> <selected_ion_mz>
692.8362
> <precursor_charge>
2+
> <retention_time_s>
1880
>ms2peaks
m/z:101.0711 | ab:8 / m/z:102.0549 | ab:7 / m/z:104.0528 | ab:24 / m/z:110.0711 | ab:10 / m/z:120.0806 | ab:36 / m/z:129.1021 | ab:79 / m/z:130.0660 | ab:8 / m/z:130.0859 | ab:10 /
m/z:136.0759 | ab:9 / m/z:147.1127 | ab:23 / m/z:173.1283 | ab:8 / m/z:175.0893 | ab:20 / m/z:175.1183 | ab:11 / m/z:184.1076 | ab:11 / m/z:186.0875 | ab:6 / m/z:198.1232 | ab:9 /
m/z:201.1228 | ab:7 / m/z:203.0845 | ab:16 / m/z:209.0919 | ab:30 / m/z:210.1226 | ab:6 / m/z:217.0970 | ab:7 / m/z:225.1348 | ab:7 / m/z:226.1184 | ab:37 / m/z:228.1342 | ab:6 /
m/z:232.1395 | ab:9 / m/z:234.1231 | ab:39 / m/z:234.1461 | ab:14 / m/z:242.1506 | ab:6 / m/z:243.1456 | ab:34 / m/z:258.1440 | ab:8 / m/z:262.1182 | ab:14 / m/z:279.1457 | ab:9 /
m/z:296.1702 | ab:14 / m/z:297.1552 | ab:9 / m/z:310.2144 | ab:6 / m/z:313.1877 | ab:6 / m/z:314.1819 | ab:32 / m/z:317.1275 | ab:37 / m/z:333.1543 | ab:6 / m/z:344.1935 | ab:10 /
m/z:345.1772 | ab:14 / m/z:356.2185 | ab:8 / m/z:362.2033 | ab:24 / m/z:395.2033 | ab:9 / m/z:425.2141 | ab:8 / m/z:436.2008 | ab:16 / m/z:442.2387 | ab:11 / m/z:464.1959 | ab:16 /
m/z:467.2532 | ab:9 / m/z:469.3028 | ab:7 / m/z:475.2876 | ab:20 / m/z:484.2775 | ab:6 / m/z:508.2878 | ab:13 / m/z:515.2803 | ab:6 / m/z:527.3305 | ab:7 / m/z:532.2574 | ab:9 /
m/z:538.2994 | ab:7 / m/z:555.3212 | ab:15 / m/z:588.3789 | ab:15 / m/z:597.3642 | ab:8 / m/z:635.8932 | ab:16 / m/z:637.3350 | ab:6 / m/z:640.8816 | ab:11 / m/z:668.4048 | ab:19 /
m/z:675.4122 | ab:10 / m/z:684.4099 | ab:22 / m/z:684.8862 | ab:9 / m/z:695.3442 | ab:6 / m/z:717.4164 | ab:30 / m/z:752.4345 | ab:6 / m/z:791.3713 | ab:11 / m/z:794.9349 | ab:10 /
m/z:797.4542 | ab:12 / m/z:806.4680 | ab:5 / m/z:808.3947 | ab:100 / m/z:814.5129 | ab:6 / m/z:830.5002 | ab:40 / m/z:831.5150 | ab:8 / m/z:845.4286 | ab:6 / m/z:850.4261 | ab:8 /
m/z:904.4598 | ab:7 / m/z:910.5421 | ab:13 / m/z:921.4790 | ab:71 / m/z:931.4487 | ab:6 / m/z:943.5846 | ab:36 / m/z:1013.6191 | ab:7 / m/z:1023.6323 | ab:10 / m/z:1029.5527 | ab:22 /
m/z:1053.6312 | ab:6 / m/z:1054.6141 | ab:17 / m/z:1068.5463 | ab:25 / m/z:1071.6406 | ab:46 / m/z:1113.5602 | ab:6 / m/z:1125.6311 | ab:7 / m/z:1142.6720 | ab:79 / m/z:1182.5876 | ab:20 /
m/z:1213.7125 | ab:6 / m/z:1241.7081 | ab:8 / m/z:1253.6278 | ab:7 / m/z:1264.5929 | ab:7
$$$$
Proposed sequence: MANFINGELYGR
Certainty: confident, 99%
PTMs: none
Chemical formula: C61H93N17O18S
Theoretical neutral mass: 1383.6605 Da
Error: -1.9 ppm
Explained intensity: 29%
Bond coverage: 10 of 11
From protein: Phosphatidylglycerol--prolipoprotein diacylglyceryl transferase (lgt, B2UR45)
Location: 150-161
Explained peaks:
imm(E): 102.0549
imm(M): 104.0528
imm(F): 120.0806
imm(Y): 136.0759
a2+: 175.0893
y1+: 175.1183
b2+: 203.0845
y2+: 232.1395
b3+: 317.1275
ANF internal: 333.1543
y3+: 395.2033
a4+: 436.2008
b4+: 464.1959
y4+: 508.2878
y5+: 637.3350
y7-NH3+: 791.3713
y7+: 808.3947
y8-NH3+: 904.4598
y8+: 921.4790
y9+: 1068.5463
y10+: 1182.5876
y11+: 1253.6278
Looks chimeric with: NKAQLIELIQSK, charge 2, m/z 692.91; its peaks: y1+ 147.1127, y2+ 234.1461, b2+ 243.1456, b3+ 314.1819, y3+ 362.2033, b4+ 442.2387, y4+ 475.2876, b5+ 555.3212, b6+ 668.4048, y6+ 717.4164, b7+ 797.4542, y7+ 830.5002, y8+ 943.5846, y9+ 1071.6406, y10+ 1142.6720

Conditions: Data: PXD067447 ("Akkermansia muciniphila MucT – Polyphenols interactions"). Sample from Akkermansia muciniphila ATCC BAA-835. Sample conditions: strain: MucT (ATCC BAA-835); material: cells; medium: basal medium; treatment: vehicle control; time: 21 h. Peptides were produced with trypsin as the protease. The fragmentation method was HCD, and the measurements were made on Orbitrap Exploris 480.